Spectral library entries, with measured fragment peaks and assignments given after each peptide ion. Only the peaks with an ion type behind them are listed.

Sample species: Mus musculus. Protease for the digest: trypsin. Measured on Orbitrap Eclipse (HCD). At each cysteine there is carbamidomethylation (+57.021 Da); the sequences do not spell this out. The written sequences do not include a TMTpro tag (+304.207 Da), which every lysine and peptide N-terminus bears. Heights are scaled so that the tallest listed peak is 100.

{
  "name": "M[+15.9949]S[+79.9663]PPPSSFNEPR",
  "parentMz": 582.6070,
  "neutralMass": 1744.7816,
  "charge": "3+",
  "mz": [158.092, 175.119, 255.145, 272.172, 305.214, 467.224, 515.257, 515.751, 555.250, 652.303, 662.325, 749.357, 836.389, 915.431, 933.441, 1012.481, 1030.494, 1031.497],
  "intensity": [7, 31, 13, 65, 34, 7, 7, 17, 55, 7, 7, 19, 27, 11, 100, 6, 38, 42],
  "ion": ["y1-NH3", "y1", "y2-NH3", "y2", "whole tag", "y8²⁺", "y4", "y9²⁺", "b2-CH4SO", "b3-CH4SO", "y5", "y6", "y7", "y8-H2O", "y8", "y9-H2O", "y9", "y9+i"]
}
Probability correct: 90%